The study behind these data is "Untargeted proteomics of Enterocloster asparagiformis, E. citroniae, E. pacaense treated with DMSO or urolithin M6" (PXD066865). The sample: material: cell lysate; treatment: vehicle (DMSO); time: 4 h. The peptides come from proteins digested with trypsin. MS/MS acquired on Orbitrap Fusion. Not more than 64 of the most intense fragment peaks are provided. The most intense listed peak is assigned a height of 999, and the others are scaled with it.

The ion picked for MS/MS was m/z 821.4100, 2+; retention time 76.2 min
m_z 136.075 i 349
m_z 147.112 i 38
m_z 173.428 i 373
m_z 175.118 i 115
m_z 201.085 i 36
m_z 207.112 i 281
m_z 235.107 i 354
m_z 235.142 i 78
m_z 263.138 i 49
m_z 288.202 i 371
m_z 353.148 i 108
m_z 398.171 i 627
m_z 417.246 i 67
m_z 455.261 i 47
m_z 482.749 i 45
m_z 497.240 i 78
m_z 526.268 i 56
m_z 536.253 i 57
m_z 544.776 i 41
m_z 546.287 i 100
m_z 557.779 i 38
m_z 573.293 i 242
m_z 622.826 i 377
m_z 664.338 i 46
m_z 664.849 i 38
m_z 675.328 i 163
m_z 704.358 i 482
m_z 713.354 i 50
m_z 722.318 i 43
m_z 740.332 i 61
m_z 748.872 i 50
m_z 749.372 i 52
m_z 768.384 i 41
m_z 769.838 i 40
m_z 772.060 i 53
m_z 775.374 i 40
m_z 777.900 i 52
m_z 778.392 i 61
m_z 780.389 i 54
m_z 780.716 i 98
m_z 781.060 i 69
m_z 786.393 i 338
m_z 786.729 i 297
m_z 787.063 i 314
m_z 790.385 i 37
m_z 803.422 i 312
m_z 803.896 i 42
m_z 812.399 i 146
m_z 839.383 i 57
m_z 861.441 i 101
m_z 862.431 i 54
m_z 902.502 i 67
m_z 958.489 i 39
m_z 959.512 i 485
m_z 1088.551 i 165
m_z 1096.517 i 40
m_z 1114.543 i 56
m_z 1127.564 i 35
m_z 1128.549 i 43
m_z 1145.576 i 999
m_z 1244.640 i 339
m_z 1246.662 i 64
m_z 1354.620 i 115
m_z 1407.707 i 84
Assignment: SFYVGEGVKEEEIR, 99%
Modified residues: none | Chemical formula: C73H112N18O25 | Error: +0.5 ppm | Explained intensity: 75% | Bonds covered: 13 of 13 | Protein match: Hsp20/alpha crystallin family protein (CLOSTASPAR_06244, C0DAE1) | Neutral mass: 1640.805 Da
Fragment ions: y1 (175.12) | y2 (288.20) | y3 (417.25) | y4 (546.29) | y5 (675.33) | y6 (803.42) | y7 (902.50) | y8 (959.51) | y9 (1088.55) | y9++ (544.78) | y10 (1145.58) | y10++ (573.29) | y11 (1244.64) | y11++ (622.83) | y12 (1407.71) | y12++ (704.36) | y13++ (777.90) | b2 (235.11) | b3 (398.17) | b4 (497.24) | b7 (740.33) | b8 (839.38) | b10 (1096.52) | b12 (1354.62) | y6-NH3 (786.39) | y10-H2O (1127.56) | y10-NH3 (1128.55) | b5-H2O (536.25) | b7-H2O (722.32) | a2 (207.11) | parent-H2O++ (812.40) | internal-YV-CO (235.14) | internal-YV (263.14) | immonium Y (136.08)